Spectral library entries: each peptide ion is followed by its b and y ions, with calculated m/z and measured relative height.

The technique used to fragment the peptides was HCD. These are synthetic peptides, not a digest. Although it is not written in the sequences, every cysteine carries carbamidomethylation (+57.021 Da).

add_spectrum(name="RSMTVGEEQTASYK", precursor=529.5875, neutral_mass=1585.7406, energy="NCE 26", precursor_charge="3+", mz=np.array([147.113, 310.176, 375.181, 381.184, 397.208, 445.705, 468.245, 476.229, 560.259, 569.293, 575.297, 632.318, 697.352, 761.361, 826.394, 890.404, 1012.458, 1018.462]), intensity=np.array([333, 128, 68, 64, 318, 43, 371, 694, 60, 598, 999, 592, 561, 743, 492, 250, 361, 57]), ion=["y1", "y2", "b3", "b7++", "y3", "b8++", "y4", "b4", "b10++", "y5", "b5", "b6", "y6", "b7", "y7", "b8", "y9", "b9"])

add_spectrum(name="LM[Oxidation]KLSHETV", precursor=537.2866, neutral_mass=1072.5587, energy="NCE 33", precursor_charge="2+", mz=np.array([118.086, 219.134, 261.127, 295.173, 428.223, 485.235, 572.267, 685.352, 726.397, 813.446]), intensity=np.array([135, 542, 179, 244, 205, 206, 331, 199, 174, 999]), ion=["y1", "y2", "b2", "b5++", "b7++", "y4", "y5", "y6", "b6", "y7"])

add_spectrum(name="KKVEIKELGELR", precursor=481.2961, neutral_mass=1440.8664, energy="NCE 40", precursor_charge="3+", mz=np.array([129.102, 175.119, 209.126, 257.197, 288.203, 294.179, 356.266, 363.747, 417.246, 422.748, 428.269, 474.267, 479.290, 485.308, 543.811, 587.351, 593.346, 598.392, 657.393, 716.394, 726.487, 844.489, 957.573, 1086.615, 1185.684]), intensity=np.array([999, 227, 4, 51, 396, 10, 23, 4, 36, 61, 12, 379, 18, 42, 9, 365, 15, 47, 20, 322, 5, 134, 54, 51, 17]), ion=["b2++", "y1", "y3++", "b2", "y2", "y5++", "b3", "b6++", "y3", "y7++", "b7++", "y4", "y8++", "b4", "y9++", "y5", "y10++", "b5", "y11++", "y6", "b6", "y7", "y8", "y9", "y10"])

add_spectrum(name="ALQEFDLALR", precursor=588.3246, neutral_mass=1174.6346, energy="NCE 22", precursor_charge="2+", mz=np.array([175.119, 185.128, 288.203, 313.187, 359.240, 367.713, 442.230, 472.324, 496.264, 552.806, 587.351, 589.298, 704.325, 734.420, 817.409, 863.462, 888.446, 991.521, 1001.530]), intensity=np.array([81, 310, 115, 287, 180, 24, 167, 96, 999, 115, 249, 70, 34, 415, 37, 633, 38, 388, 19]), ion=["y1", "b2", "y2", "b3", "y3", "y6++", "b4", "y4", "y8++", "y9++", "y5", "b5", "b6", "y6", "b7", "y7", "b8", "y8", "b9"])

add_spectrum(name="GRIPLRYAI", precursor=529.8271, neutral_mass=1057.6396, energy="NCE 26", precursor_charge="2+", mz=np.array([132.102, 203.139, 214.130, 327.214, 347.230, 366.202, 366.724, 428.761, 464.280, 522.303, 732.440, 845.524]), intensity=np.array([200, 170, 526, 222, 615, 54, 202, 209, 438, 186, 999, 796]), ion=["y1", "y2", "b2", "b3", "b6++", "y3", "y6++", "b7++", "b8++", "y4", "y6", "y7"])

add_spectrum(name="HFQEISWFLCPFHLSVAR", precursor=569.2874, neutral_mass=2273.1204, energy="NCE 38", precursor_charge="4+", mz=np.array([175.119, 228.138, 246.156, 271.622, 285.135, 341.703, 345.224, 371.680, 413.193, 415.238, 432.257, 463.764, 542.236, 543.779, 545.341, 600.321, 655.320, 673.856, 682.399, 742.352, 810.411, 829.468, 926.521, 1075.500, 1086.551, 1199.635, 1346.704]), intensity=np.array([142, 10, 43, 8, 483, 260, 42, 48, 182, 101, 333, 343, 689, 359, 428, 32, 212, 63, 371, 164, 10, 179, 999, 10, 195, 79, 24]), ion=["y1", "y6+++", "y2", "b4++", "b2", "y6++", "y3", "b6++", "b3", "y7++", "y4", "y8++", "b4", "y9++", "y5", "y10++", "b5", "y11++", "y6", "b6", "y13++", "y7", "y8", "b8", "y9", "y10", "y11"])

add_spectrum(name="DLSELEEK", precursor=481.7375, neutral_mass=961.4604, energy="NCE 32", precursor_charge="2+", mz=np.array([147.113, 229.118, 259.645, 276.155, 316.150, 367.682, 405.198, 445.193, 518.282, 647.325, 734.357, 847.441]), intensity=np.array([109, 229, 3, 216, 26, 10, 110, 8, 238, 124, 999, 7]), ion=["y1", "b2", "y4++", "y2", "b3", "y6++", "y3", "b4", "y4", "y5", "y6", "y7"])

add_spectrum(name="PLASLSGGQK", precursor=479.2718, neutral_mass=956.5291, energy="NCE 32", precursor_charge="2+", mz=np.array([147.113, 211.144, 282.181, 389.214, 476.246, 589.330, 676.362, 747.400, 860.484]), intensity=np.array([311, 364, 101, 59, 186, 116, 285, 999, 366]), ion=["y1", "b2", "b3", "y4", "y5", "y6", "y7", "y8", "y9"])

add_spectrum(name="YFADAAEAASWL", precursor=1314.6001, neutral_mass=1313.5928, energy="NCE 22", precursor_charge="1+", mz=np.array([497.203, 568.240, 639.277, 676.330, 768.320, 818.404, 839.357, 910.394, 933.431, 997.426, 1004.468, 1183.505]), intensity=np.array([46, 76, 107, 180, 386, 31, 654, 999, 20, 745, 49, 503]), ion=["b4", "b5", "b6", "y6", "b7", "y8", "b8", "b9", "y9", "b10", "y10", "b11"])

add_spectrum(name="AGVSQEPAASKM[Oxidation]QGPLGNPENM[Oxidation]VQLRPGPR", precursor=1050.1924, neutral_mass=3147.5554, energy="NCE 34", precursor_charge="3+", mz=np.array([129.066, 228.134, 315.166, 426.246, 443.225, 572.267, 592.322, 705.370, 740.357, 790.902, 811.394, 895.970, 924.481, 1062.028, 1169.591, 1289.155, 1312.679]), intensity=np.array([206, 955, 703, 999, 181, 837, 364, 429, 223, 221, 219, 421, 549, 458, 296, 614, 258]), ion=["b2", "b3", "b4", "y4", "b5", "b6", "y10++", "y12++", "b8", "y14++", "b9", "y16++", "y17++", "y19++", "y21++", "y24++", "y11"])

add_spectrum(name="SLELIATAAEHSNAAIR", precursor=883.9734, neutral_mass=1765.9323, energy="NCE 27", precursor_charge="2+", mz=np.array([175.119, 201.123, 288.203, 330.166, 359.240, 430.277, 443.250, 449.230, 520.268, 544.320, 556.334, 570.791, 606.310, 627.371, 631.352, 662.852, 719.394, 728.419, 768.411, 783.915, 799.456, 840.457, 870.493, 897.454, 968.491, 999.536, 1039.528, 1136.595, 1140.576, 1211.613, 1223.627, 1324.697, 1337.670, 1408.707, 1437.781, 1479.744, 1566.823, 1592.828]), intensity=np.array([93, 162, 23, 564, 52, 33, 689, 5, 29, 76, 221, 82, 214, 141, 188, 188, 220, 81, 353, 169, 62, 21, 49, 334, 616, 26, 497, 64, 651, 999, 23, 282, 18, 23, 50, 27, 16, 47]), ion=["y1", "b2", "y2", "b3", "y3", "y4", "b4", "y8++", "y10++", "y5", "b5", "y11++", "y12++", "b6", "y6", "y13++", "y14++", "b7", "y7", "y15++", "b8", "y16++", "b9", "y8", "y9", "b10", "y10", "b11", "y11", "y12", "b12", "y13", "b13", "b14", "y14", "b15", "y15", "b16"])